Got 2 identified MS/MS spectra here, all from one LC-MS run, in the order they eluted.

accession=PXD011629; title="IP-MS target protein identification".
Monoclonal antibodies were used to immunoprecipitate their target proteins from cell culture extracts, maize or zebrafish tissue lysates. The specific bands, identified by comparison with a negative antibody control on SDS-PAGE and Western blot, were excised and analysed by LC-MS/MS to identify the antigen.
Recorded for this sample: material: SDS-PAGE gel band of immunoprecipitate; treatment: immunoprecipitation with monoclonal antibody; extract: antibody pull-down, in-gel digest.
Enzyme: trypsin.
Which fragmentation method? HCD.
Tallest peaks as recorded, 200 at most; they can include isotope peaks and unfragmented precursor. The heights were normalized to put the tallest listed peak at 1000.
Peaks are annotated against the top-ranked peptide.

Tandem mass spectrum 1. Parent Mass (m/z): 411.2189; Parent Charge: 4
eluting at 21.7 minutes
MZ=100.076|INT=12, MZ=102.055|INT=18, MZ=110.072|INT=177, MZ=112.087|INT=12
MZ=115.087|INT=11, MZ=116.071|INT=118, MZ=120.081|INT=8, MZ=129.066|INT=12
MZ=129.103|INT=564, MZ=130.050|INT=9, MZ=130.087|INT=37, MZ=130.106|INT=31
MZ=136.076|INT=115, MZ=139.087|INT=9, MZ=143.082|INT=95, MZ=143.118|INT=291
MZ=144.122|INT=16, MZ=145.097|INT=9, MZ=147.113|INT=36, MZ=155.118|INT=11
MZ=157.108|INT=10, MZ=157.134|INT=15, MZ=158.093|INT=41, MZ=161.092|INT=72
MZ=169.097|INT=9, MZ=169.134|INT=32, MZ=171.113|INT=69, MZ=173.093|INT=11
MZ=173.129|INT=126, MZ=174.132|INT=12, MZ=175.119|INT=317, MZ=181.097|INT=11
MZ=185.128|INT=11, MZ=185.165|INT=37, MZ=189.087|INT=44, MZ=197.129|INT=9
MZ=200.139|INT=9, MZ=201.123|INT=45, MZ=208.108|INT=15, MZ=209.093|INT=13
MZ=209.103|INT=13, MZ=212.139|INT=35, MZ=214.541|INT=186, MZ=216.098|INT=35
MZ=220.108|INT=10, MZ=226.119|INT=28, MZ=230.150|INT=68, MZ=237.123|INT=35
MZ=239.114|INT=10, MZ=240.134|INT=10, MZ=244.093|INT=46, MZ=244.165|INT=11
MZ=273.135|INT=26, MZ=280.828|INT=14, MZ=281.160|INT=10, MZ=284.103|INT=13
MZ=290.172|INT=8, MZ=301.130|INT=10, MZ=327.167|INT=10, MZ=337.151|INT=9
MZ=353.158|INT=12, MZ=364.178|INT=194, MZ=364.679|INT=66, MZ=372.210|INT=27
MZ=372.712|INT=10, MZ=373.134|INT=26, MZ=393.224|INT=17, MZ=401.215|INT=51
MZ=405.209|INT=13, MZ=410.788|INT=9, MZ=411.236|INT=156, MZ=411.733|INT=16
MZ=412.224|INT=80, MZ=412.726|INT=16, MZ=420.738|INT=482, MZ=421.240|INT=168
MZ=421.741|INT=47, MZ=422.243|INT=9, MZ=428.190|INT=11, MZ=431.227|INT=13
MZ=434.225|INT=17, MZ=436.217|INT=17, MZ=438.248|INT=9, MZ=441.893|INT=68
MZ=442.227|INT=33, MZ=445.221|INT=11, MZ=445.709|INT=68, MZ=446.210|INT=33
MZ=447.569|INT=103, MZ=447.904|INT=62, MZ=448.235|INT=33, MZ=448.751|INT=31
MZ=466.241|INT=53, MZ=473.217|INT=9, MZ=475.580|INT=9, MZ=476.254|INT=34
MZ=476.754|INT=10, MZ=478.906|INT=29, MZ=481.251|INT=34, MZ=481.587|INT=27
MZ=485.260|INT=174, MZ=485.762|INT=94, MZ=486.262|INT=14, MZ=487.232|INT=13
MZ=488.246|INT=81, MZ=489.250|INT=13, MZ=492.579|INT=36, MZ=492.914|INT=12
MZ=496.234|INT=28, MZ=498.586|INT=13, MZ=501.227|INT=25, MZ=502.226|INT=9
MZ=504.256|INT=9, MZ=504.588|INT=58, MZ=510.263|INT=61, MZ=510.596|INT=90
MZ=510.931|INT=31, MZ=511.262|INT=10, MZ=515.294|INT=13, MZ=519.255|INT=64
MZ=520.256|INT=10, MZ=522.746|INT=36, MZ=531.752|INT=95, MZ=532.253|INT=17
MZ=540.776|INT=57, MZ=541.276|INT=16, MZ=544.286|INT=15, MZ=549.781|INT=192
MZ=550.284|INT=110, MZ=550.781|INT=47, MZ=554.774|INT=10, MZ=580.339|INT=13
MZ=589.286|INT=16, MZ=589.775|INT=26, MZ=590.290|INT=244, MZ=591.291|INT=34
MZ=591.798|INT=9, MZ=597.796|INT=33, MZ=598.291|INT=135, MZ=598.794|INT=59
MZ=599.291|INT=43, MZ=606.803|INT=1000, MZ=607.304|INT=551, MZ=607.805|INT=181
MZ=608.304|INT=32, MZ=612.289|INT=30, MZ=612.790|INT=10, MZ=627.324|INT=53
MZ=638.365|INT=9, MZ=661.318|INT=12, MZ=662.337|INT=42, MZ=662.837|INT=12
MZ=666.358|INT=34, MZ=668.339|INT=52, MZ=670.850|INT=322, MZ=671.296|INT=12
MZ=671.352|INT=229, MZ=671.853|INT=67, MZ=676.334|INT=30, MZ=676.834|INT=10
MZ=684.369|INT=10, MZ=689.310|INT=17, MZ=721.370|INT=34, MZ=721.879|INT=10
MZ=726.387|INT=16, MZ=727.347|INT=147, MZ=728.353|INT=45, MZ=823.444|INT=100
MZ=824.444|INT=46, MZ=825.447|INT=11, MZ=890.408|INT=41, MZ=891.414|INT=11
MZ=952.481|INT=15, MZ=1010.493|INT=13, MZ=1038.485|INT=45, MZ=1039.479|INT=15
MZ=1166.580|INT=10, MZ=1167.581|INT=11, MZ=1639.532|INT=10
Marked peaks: 102.06 (Imm-E) | 112.09 (Imm-R-NH3) | 157.11 (y1-H2O) | 158.09 (y1-NH3) | 161.09 (internal-ST-CO) | 169.13 (internal-PV-CO) | 173.13 (a2) | 174.13 (a2 iso1) | 175.12 (y1) | 189.09 (internal-ST) | 197.13 (internal-PV) | 201.12 (b2) | 212.14 (internal-TK-H2O) | 216.10 (internal-NE-CO) | 230.15 (internal-TK) | 244.09 (internal-NE) | 280.83 (y7³⁺) | 281.16 (y7³⁺ iso1) | 372.21 (y6²⁺) | 372.71 (y6²⁺ iso1) | 373.13 (internal-NEE) | 401.22 (y3) | 420.74 (y7²⁺) | 421.24 (y7²⁺ iso1) | 421.74 (y7²⁺ iso2) | 422.24 (y7²⁺ iso3) | 431.23 (internal-STKN) | 447.57 (y11³⁺) | 447.90 (y11³⁺ iso1) | 448.24 (y11³⁺ iso2) | 476.25 (y8-H2O²⁺) | 476.75 (y8-H2O²⁺ iso1) | 481.25 (y12³⁺) | 481.59 (y12³⁺ iso1) | 485.26 (y8²⁺) | 485.76 (y8²⁺ iso1) | 486.26 (y8²⁺ iso2) | 488.25 (y4) | 489.25 (y4 iso1) | 510.26 (y13³⁺) | 510.60 (y13³⁺ iso1) | 510.93 (y13³⁺ iso2) | 511.26 (y13³⁺ iso3) | 540.78 (y9-H2O²⁺) | 541.28 (y9-H2O²⁺ iso1) | 549.78 (y9²⁺) | 550.28 (y9²⁺ iso1) | 550.78 (y9²⁺ iso2) | 597.80 (y10-H2O²⁺) | 598.29 (y10-NH3²⁺) | 598.79 (y10-NH3²⁺ iso1) | 599.29 (y10-NH3²⁺ iso2) | 606.80 (y10²⁺) | 607.30 (y10²⁺ iso1) | 607.81 (y10²⁺ iso2) | 608.30 (y10²⁺ iso3) | 627.32 (y5-NH3) | 662.34 (y11-NH3²⁺) | 662.84 (y11-NH3²⁺ iso1) | 666.36 (internal-PVRSPE) | 670.85 (y11²⁺) | 671.35 (y11²⁺ iso1) | 671.85 (y11²⁺ iso2) | 721.37 (y12²⁺) | 726.39 (y6-NH3) | 823.44 (y7-NH3) | 824.44 (y7-NH3 iso1) | 825.45 (y7-NH3 iso2) | 952.48 (y8-NH3)
Possible sequences:
1. ISTKNEEPVRSPER	0.99
Apparently also in the isolation window: AVATYHANTER, charge 3, m/z 411.54; its peaks: 171.11 (b2) | 405.21 (y3) | 519.26 (y4) | 590.29 (y5) | 727.35 (y6) | 890.41 (y7)

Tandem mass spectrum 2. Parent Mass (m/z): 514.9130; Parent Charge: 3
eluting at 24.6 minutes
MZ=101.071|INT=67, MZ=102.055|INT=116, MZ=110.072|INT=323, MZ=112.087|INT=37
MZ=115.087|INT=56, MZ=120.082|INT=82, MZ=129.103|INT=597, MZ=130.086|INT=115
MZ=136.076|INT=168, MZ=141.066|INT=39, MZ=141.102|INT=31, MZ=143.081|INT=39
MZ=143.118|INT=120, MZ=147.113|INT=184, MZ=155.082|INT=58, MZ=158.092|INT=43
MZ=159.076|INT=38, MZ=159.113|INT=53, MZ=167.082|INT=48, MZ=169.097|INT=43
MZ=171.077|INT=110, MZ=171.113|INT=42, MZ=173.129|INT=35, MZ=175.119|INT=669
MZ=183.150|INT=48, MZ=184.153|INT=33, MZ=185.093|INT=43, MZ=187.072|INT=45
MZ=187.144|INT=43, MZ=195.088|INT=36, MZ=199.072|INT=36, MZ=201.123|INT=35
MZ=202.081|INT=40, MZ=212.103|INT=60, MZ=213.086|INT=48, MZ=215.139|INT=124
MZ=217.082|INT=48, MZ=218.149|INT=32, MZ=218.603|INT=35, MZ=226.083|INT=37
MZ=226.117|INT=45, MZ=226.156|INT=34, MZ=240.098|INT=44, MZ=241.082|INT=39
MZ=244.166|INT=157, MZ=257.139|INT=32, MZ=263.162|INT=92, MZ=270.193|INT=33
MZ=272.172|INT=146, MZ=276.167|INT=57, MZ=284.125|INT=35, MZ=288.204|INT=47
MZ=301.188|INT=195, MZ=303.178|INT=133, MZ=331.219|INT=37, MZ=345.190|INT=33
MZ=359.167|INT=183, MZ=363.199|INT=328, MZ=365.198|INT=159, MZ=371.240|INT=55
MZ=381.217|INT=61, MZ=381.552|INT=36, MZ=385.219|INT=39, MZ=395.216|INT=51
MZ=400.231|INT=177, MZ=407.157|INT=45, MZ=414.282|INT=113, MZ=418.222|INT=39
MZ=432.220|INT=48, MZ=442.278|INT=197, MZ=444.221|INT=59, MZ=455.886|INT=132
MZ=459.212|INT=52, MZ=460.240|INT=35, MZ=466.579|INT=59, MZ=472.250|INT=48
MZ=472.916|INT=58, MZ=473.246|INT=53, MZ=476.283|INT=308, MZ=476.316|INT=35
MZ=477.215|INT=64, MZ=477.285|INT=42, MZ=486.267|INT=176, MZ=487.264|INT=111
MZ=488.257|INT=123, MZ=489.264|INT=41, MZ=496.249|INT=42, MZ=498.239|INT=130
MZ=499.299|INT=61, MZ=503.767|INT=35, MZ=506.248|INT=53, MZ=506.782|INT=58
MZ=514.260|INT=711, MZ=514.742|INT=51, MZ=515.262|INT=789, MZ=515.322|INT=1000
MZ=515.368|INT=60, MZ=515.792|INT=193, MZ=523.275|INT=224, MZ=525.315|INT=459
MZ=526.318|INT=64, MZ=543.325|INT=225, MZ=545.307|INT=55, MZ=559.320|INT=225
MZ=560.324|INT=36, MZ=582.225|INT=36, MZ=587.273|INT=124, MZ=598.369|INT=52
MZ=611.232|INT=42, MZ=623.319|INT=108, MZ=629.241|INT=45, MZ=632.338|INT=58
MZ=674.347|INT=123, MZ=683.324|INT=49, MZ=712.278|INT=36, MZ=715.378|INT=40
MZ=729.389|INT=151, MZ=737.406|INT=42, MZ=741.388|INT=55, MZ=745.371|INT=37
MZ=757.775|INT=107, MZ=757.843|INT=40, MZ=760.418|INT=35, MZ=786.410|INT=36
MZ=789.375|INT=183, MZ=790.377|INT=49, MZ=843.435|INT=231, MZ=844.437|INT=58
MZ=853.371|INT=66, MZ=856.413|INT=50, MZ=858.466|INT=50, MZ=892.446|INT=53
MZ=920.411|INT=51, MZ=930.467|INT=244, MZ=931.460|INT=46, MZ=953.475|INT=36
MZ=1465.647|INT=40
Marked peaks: 112.09 (Imm-R-NH3) | 158.09 (y1-NH3) | 175.12 (y1) | 263.16 (b5-H2O²⁺) | 270.19 (b2) | 276.17 (y2) | 345.19 (y3-H2O) | 363.20 (y3) | 371.24 (b3) | 414.28 (a4) | 442.28 (b4) | 476.28 (y4) | 477.29 (y4 iso1) | 525.32 (b5-H2O) | 526.32 (b5-H2O iso1) | 543.33 (b5) | 559.32 (y5-CH4SO) | 560.32 (y5-CH4SO iso1) | 623.32 (y5) | 674.35 (y6-CH4SO) | 741.39 (b7-CH4SO) | 789.38 (y7-CH4SO) | 790.38 (y7-CH4SO iso1) | 853.37 (y7) | 856.41 (b8-CH4SO) | 920.41 (b8)
Possible sequences:
1. RITATM(ox)DDM(ox)LSTR	0.99